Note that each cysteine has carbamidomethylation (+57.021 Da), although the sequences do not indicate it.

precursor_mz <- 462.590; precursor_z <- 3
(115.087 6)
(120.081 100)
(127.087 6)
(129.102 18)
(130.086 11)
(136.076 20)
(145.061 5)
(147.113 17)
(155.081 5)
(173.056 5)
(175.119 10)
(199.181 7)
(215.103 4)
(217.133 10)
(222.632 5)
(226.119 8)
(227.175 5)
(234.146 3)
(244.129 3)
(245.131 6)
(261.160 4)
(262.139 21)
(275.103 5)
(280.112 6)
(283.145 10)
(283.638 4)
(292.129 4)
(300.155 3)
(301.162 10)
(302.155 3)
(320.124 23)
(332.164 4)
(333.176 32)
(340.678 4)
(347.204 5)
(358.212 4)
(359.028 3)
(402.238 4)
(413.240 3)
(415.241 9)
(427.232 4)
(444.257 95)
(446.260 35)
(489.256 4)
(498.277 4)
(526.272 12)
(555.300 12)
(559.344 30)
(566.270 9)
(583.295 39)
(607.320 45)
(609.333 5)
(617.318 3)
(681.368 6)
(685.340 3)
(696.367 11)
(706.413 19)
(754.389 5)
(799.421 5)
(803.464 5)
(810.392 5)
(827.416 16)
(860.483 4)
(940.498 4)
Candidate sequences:
#1 GSRPQGPFLIADK | 0.99
Elemental formula: C62H100N18O18 | Calculated monoisotopic mass: 1384.7463 Da | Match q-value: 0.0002 | Protein match: Matrix metalloproteinase-9 (MMP9, P14780) | Protein positions: 547-559 | Organism: Homo sapiens | Residues the ladder does not order: G1-S2, P4-Q5
Identified fragments: 120.081: immonium F | 583.295: b6 | 446.260: y4 | 333.176: y3 | 559.344: y5 | 262.139: y2 | 706.413: y6 | 129.102: y1-H2O | 147.113: y1 | 827.416: b8 | 526.272: b5 | 555.300: a6 | 130.086: y1-NH3 | 283.145: b6-H2O^2 | 301.162: b3 | 566.270: b6-NH3 | 226.119: int PQ | 199.181: int LI-CO | 127.087: int GP-CO | 799.421: a8 | 810.392: b8-NH3 | 145.061: b2 | 155.081: int GP | 803.464: y7 | 227.175: int LI | 261.160: int FL | 860.483: y8 | 358.212: int PFL | 332.164: b7-NH3^2 | 498.277: a5 | 340.678: b7^2 | 283.638: b6-NH3^2 | 402.238: y7^2 | 940.498: b9 | 300.155: int IAD | 413.240: int LIAD | 244.129: y2-H2O

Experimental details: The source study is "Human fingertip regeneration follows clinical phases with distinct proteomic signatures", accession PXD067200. Species sampled: Homo sapiens. Experimental condition: material: wound fluid; clinical group: fingertip amputation wound; treatment: silicone finger cap. Digestion of the proteins employed trypsin. Acquired on Q Exactive HF.